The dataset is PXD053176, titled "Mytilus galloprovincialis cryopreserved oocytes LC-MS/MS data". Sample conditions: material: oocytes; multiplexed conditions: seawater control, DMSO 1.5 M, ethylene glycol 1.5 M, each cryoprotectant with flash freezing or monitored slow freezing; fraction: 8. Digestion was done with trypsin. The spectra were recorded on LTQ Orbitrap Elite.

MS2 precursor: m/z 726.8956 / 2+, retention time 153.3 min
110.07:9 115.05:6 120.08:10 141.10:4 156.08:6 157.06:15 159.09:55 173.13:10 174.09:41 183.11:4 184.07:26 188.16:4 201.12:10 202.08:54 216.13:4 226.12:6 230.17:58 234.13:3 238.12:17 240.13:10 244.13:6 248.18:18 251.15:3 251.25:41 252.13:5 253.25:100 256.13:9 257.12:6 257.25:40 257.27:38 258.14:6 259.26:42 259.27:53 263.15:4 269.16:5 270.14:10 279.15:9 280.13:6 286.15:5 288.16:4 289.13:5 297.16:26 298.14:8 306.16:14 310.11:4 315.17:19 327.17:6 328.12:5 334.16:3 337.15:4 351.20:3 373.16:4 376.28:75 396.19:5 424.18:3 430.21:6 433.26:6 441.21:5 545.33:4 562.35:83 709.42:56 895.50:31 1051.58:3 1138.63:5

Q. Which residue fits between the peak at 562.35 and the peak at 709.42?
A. Gap of 147.07 observed, consistent with residue mass 147.07 for phenylalanine (F).

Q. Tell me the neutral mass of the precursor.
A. Using (m/z − 1.00728) × 2, the mass is 1451.777 Da.

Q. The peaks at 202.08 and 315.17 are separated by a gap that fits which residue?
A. A gap of 113.09 fits leucine or isoleucine (L/I), residue mass 113.08.

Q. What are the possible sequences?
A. NSISGVWFWK[TMT6plex] [secure]

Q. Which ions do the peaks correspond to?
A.
- 376.28: y1
- 562.35: y2
- 709.42: y3
- 895.50: y4
- 1051.58: y6
- 1138.63: y7
- 202.08: b2
- 315.17: b3
- 545.33: y2-NH3
- 184.07: b2-H2O
- 297.16: b3-H2O
- 298.14: b3-NH3
- 441.21: b5-H2O
- 174.09: a2
- 173.13: internal SI-CO
- 183.11: internal SI-H2O
- 201.12: internal SI
- 226.12: internal SGV-H2O
- 240.13: internal ISG-H2O
- 244.13: internal SGV
- 258.14: internal ISG
- 270.14: internal SIS-H2O
- 286.15: internal VW
- 288.16: internal SIS
- 306.16: internal WF-CO
- 334.16: internal WF
- 430.21: internal SGVW
- 120.08: immonium F
- 159.09: immonium W
- 230.17: cleaved tag

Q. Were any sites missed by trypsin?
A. Missed cleavages: none.

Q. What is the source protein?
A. Elongation factor 1-gamma (MGAL_10B038562, A0A8B6FH66), residues 356 to 365.

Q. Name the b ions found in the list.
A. b2 and b3.